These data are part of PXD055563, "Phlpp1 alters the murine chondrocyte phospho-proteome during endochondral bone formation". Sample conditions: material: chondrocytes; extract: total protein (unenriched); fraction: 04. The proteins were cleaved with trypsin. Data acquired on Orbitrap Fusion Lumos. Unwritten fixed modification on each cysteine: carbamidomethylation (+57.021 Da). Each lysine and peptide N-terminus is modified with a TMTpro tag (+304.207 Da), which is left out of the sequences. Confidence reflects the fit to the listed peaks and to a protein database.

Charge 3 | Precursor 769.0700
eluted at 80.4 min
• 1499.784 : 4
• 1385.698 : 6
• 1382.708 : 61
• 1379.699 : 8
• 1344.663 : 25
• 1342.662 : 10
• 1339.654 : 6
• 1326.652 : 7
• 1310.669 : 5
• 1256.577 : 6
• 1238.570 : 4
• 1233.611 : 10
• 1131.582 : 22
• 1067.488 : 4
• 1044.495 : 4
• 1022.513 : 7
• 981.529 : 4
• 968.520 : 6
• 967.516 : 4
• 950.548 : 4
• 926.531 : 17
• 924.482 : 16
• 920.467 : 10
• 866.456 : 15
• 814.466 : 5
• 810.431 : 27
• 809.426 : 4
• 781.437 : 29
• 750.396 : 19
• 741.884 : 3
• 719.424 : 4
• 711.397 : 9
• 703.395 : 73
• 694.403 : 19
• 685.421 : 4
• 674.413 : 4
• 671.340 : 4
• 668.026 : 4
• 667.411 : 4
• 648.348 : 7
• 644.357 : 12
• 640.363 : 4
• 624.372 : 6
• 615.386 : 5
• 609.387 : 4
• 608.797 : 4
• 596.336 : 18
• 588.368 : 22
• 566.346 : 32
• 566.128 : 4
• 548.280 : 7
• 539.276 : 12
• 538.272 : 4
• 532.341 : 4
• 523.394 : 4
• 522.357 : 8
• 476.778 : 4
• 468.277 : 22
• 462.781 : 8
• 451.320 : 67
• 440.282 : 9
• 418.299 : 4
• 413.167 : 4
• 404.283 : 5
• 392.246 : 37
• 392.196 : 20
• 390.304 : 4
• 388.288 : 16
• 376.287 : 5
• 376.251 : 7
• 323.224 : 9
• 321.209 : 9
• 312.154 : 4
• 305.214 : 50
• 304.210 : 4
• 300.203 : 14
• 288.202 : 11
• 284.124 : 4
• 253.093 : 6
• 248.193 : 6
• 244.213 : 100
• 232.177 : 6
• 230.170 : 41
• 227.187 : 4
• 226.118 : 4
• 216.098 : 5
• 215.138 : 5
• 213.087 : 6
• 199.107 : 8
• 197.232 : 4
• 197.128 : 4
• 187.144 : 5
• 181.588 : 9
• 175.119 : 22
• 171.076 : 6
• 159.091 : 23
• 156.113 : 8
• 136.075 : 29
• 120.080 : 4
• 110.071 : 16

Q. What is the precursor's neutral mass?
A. In daltons, 2304.188, from (m/z − 1.00728) × 3.

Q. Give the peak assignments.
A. 703.395 (b4), 451.320 (y1), 305.214 (whole tag), 392.246 (b1), 566.346 (y2), 781.437 (y4), 136.075 (immonium Y), 159.091 (immonium W), 588.368 (b3), 694.403 (y3), 866.456 (b5), 216.098 (int. SAG), 967.516 (y5), 312.154 (int. PVD)

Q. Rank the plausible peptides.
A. SPVDYGTSAGVWSQDK
Probability correct: 99%

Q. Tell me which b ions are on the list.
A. b1, b3, b4 and b5.

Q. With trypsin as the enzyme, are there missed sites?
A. Zero missed sites.

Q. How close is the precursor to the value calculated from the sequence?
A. The theoretical value, m/z 769.0701, yields a relative error of -0.1 ppm.

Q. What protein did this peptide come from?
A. YTH domain-containing family protein 1 (Ythdf1, P59326), residues 454 to 469.